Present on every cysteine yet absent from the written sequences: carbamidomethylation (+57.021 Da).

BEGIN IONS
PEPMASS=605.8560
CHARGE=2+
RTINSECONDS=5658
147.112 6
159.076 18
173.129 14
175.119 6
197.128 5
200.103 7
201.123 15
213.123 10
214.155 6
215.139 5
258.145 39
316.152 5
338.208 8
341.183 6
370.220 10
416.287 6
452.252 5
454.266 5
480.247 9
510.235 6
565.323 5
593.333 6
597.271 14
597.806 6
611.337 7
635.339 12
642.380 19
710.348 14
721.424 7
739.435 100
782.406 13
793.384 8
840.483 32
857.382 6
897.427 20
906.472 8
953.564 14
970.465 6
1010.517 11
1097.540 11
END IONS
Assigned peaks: 147.112 [y1 +K]; 416.287 [y4 +GVL]; 642.380 [y6 +PE]; 739.435 [y7 +P]; 370.220 [y7(2+)]; 840.483 [y8 +T]; 953.564 [y9 +L]; 159.076 [b2 +TG]; 258.145 [b3 +V]; 721.424 [y7-H2O]; 454.266 [b5-H2O]; 197.128 [int. LT-H2O]; 215.139 [int. LT]; 480.247 [int. PPEGV]; 593.333 [int. PPEGVL]
Potential peptides:
1) TGVLTPPEGVLK (99%)
Modified residues: none | Calculated monoisotopic mass: 1209.6969 Da | Error: +0.5 ppm | Species: Bdellovibrio bacteriovorus | Measured neutral mass: 1209.697 Da

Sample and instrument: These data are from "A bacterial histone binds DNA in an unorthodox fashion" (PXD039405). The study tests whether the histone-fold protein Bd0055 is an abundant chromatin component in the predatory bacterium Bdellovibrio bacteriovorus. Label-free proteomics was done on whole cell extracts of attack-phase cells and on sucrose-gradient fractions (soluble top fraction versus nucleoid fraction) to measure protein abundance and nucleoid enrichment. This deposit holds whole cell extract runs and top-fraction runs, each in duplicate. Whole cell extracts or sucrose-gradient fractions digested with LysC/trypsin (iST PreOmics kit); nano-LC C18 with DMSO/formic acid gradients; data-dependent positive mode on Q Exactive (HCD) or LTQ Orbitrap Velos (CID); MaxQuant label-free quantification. Experimental condition: organism: Bdellovibrio bacteriovorus; material: cells; extract: whole cell extract; method: Q Exactive, HCD, 120 min gradient. Digestion of the proteins employed trypsin. The technique used to fragment the peptides was HCD.